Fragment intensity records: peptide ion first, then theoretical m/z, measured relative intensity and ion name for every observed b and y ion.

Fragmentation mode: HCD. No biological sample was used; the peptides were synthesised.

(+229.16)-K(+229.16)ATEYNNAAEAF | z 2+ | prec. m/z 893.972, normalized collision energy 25
[166.086, 2] "y1+"
[237.123, 3] "y2+"
[366.166, 1] "y3+"
[437.203, 1] "y4+"
[583.335, 4] "b6++"
[587.428, 1] "b1+"
[640.356, 11] "b7++"
[675.875, 33] "b8++"
[711.393, 49] "b9++"
[775.914, 100] "b10++"
[811.433, 65] "b11++"
[888.555, 3] "b4+"
[1051.619, 2] "b5+"
[1165.662, 2] "b6+"
[1279.705, 2] "b7+"
[1350.742, 3] "b8+"
[1421.779, 3] "b9+"

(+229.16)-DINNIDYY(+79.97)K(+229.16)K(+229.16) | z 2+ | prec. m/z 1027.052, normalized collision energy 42
[345.197, 100] "b1+"
[376.276, 27] "y1+"
[458.281, 21] "b2+"
[572.324, 28] "b3+"
[686.367, 34] "b4+"
[733.534, 12] "y2+"
[799.451, 10] "b5+"
[914.478, 23] "b6+"
[1077.541, 4] "b7+"
[1139.627, 6] "y4+"
[1254.654, 2] "y5+"

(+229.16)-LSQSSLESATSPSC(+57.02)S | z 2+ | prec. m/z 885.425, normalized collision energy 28
[266.081, 23] "y2+"
[343.254, 4] "b1+"
[353.113, 7] "y3+"
[430.286, 1] "b2+"
[450.165, 100] "y4+"
[537.197, 25] "y5+"
[558.345, 2] "b3+"
[638.245, 6] "y6+"
[645.377, 3] "b4+"
[709.282, 1] "y7+"
[732.409, 4] "b5+"
[796.314, 2] "y8+"
[845.493, 6] "b6+"
[974.536, 17] "b7+"
[1061.568, 9] "b8+"
[1132.605, 18] "b9+"
[1233.652, 27] "b10+"
[1320.684, 40] "b11+"
[1504.769, 2] "b13+"

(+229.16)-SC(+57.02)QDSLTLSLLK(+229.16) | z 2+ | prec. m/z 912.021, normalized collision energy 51
[317.202, 40] "b1+"
[376.276, 37] "y1+"
[477.233, 26] "b2+"
[489.360, 10] "y2+"
[605.291, 15] "b3+"
[689.476, 4] "y4+"
[720.318, 100] "b4+"
[807.350, 40] "b5+"
[920.435, 13] "b6+"
[1021.482, 6] "b7+"

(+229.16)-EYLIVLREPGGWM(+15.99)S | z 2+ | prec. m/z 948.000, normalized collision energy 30
[253.085, 20] "y2+"
[359.213, 100] "b1+"
[522.276, 66] "b2+"
[558.853, 20] "b7++"
[623.374, 51] "b8++"
[635.360, 95] "b3+"
[650.260, 61] "y6+"
[700.411, 12] "b10++"
[728.922, 22] "b11++"
[748.444, 92] "b4+"
[821.961, 80] "b12++"
[847.513, 93] "b5+"
[895.479, 78] "b13++"
[935.404, 17] "y8+"
[960.597, 44] "b6+"
[1048.488, 41] "y9+"
[1116.698, 22] "b7+"
[1147.556, 44] "y10+"
[1245.740, 54] "b8+"
[1260.641, 39] "y11+"
[1373.725, 27] "y12+"
[1456.836, 12] "b11+"
[1536.788, 25] "y13+"

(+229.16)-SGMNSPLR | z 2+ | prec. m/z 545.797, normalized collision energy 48
[175.119, 100] "y1+"
[288.203, 3] "y2+"
[317.202, 10] "b1+"
[374.224, 25] "b2+"
[385.256, 11] "y3+"
[472.288, 5] "y4+"
[505.264, 33] "b3+"
[586.331, 3] "y5+"
[619.307, 44] "b4+"
[706.339, 27] "b5+"
[717.371, 2] "y6+"
[774.393, 6] "y7+"

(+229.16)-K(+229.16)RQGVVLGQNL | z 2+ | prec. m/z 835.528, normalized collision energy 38
[246.145, 18] "y2+"
[514.342, 46] "b5++"
[563.877, 65] "b6++"
[587.428, 15] "b1+"
[620.419, 47] "b7++"
[648.929, 44] "b8++"
[712.959, 54] "b9++"
[743.529, 11] "b2+"
[769.980, 100] "b10++"
[1083.627, 8] "y10+"
[1126.746, 10] "b6+"
[1239.830, 10] "b7+"
[1296.852, 12] "b8+"

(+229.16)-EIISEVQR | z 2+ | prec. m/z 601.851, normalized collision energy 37
[175.119, 84] "y1+"
[303.178, 8] "y2+"
[359.213, 63] "b1+"
[402.246, 39] "y3+"
[472.297, 52] "b2+"
[531.289, 5] "y4+"
[585.381, 45] "b3+"
[618.321, 18] "y5+"
[672.413, 37] "b4+"
[731.405, 27] "y6+"
[801.456, 100] "b5+"
[844.489, 43] "y7+"
[900.524, 34] "b6+"
[1028.583, 19] "b7+"

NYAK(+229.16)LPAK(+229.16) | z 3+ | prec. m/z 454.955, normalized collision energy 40
[272.686, 8] "y3++"
[278.114, 14] "b2+"
[349.151, 7] "b3+"
[376.276, 58] "y1+"
[447.313, 43] "y2+"
[507.857, 6] "y5++"
[543.376, 13] "y6++"
[544.366, 100] "y3+"
[657.450, 8] "y4+"
[706.409, 9] "b4+"

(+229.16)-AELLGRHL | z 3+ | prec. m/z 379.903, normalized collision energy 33
[132.102, 4] "y1+"
[241.645, 2] "y4++"
[269.161, 8] "y2+"
[298.187, 6] "y5++"
[301.207, 22] "b1+"
[419.251, 1] "y7++"
[425.262, 2] "y3+"
[430.250, 100] "b2+"
[435.274, 18] "b6++"
[482.283, 70] "y4+"
[503.803, 4] "b7++"
[543.334, 41] "b3+"
[595.367, 28] "y5+"
[656.418, 2] "b4+"
[708.452, 2] "y6+"
[713.440, 2] "b5+"

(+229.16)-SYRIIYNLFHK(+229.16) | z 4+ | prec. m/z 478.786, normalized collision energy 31
[257.171, 51] "y2++"
[318.687, 5] "b3++"
[330.705, 10] "y3++"
[376.276, 53] "y1+"
[387.247, 2] "y4++"
[431.771, 8] "b5++"
[444.269, 1] "y5++"
[480.266, 2] "b2+"
[512.956, 4] "b10+++"
[513.335, 69] "y2+"
[525.800, 6] "y6++"
[570.324, 100] "b7++"
[582.342, 5] "y7++"
[626.866, 73] "b8++"
[638.884, 3] "y8++"
[660.403, 10] "y3+"
[700.400, 41] "b9++"
[1139.641, 6] "b7+"
[1252.725, 3] "b8+"

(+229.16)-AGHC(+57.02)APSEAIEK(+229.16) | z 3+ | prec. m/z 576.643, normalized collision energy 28
[248.147, 4] "b3++"
[309.705, 4] "y3++"
[328.163, 45] "b4++"
[345.223, 2] "y4++"
[358.229, 1] "b2+"
[363.681, 69] "b5++"
[376.276, 31] "y1+"
[409.745, 1] "y5++"
[412.208, 8] "b6++"
[455.724, 16] "b7++"
[495.288, 17] "b3+"
[501.787, 76] "y7++"
[505.318, 88] "y2+"
[520.245, 53] "b8++"
[537.306, 7] "y8++"
[555.764, 100] "b9++"
[612.306, 20] "b10++"
[617.321, 1] "y9++"
[618.402, 52] "y3+"
[655.318, 19] "b4+"
[676.827, 8] "b11++"
[689.440, 33] "y4+"
[726.355, 62] "b5+"
[818.482, 12] "y5+"
[905.514, 10] "y6+"
[1002.567, 28] "y7+"
[1073.604, 3] "y8+"
[1110.520, 2] "b9+"

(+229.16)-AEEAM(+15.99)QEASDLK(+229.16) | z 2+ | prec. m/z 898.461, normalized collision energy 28
[301.207, 17] "b1+"
[376.276, 31] "y1+"
[430.250, 22] "b2+"
[489.360, 100] "y2+"
[559.292, 26] "b3+"
[604.387, 10] "y3+"
[630.330, 19] "b4+"
[691.419, 12] "y4+"
[762.456, 21] "y5+"
[777.365, 8] "b5+"
[905.424, 6] "b6+"
[1019.557, 7] "y7+"
[1034.466, 9] "b7+"
[1105.503, 5] "b8+"
[1166.592, 3] "y8+"
[1192.535, 1] "b9+"
[1237.630, 5] "y9+"
[1307.562, 17] "b10+"
[1366.672, 3] "y10+"
[1420.646, 3] "b11+"
[1495.715, 3] "y11+"

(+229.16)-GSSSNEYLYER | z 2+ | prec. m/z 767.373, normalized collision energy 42
[175.119, 100] "y1+"
[287.192, 12] "b1+"
[304.162, 11] "y2+"
[374.224, 10] "b2+"
[461.256, 12] "b3+"
[467.225, 10] "y3+"
[548.288, 15] "b4+"
[580.309, 7] "y4+"
[662.331, 36] "b5+"
[743.372, 22] "y5+"
[791.373, 75] "b6+"
[872.415, 4] "y6+"
[954.437, 32] "b7+"
[986.458, 3] "y7+"
[1067.521, 9] "b8+"
[1073.490, 4] "y8+"
[1160.522, 4] "y9+"
[1230.584, 2] "b9+"
[1247.554, 3] "y10+"